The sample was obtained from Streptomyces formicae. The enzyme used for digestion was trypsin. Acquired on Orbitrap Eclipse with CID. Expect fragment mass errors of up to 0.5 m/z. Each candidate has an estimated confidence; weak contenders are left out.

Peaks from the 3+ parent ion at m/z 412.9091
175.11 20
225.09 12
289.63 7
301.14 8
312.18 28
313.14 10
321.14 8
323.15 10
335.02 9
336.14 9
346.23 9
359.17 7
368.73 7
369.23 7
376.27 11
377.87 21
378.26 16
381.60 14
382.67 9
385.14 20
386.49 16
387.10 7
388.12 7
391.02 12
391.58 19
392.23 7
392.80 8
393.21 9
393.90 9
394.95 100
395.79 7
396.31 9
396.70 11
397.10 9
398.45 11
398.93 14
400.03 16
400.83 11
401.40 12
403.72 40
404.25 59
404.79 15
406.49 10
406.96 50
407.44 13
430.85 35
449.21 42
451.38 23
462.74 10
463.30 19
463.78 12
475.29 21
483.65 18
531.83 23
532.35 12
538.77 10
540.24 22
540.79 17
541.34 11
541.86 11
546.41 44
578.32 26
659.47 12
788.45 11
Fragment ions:
  175.11 y1
  312.18 y2
  449.21 y3
  578.32 y4
  289.63 y4++
  346.23 y5++
  376.27 b1
  475.29 b2
  546.41 b3
  659.47 b4
  788.45 b5
  394.95 b5++
  463.30 b6++
  531.83 b7++
  321.14 b4-H2O++
  406.96 precursor-H2O+++
Top candidate: [+304.2071]-AVALEHHR (high, 99%)
PTMs: a TMTpro tag on the N-terminus | Theoretical neutral mass: 1235.7059 Da | Precursor error: -0.4 ppm | Share of listed intensity explained: 39% | Cleavages seen: 7 of 7 | Neutral mass: 1235.705 Da